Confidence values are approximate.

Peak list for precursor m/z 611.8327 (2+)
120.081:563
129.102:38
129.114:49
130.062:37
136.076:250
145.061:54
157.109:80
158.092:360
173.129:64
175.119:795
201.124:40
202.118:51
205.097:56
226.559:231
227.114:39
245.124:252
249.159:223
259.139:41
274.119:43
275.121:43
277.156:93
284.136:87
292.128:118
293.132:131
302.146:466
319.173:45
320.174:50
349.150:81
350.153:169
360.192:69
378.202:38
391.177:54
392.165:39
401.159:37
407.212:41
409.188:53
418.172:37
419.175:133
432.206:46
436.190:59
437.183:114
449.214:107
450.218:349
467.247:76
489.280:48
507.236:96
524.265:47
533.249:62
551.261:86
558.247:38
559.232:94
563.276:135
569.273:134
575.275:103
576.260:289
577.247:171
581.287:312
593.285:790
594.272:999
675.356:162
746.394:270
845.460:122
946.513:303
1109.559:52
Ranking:
1. IYTVAWSINR 99%
Mods: none
Precursor error: +0.2 ppm
Matched intensity: 29%
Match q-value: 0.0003
Protein: ABC transporter substrate-binding protein (CBS1_05495, A0ABX5QRX1)
Taxon: Fervidobacterium changbaicum
Neutral mass: 1221.651 Da
Peptide ends: one end was not made by the enzyme
Stretches of unproven order: S7-N9
Assigned peaks:
- 175.119: y1+
- 158.092: y1-NH3+
- 946.513: y8+
- 746.394: y6+
- 136.076: imm. Y
- 249.159: a2+
- 675.356: y5+
- 845.460: y7+
- 277.156: b2+
- 157.109: y1-H2O+
- 360.192: b3-H2O+
- 1109.559: y9+
- 129.114: imm. R
- 489.280: y4+
- 259.139: b2-H2O+
- 378.202: b3+

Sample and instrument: Source organism: Fervidobacterium changbaicum. Experimental condition: strain: CBS-1; genome: CP026721. Digestion enzyme: trypsin. Data acquired on Orbitrap Exploris 480.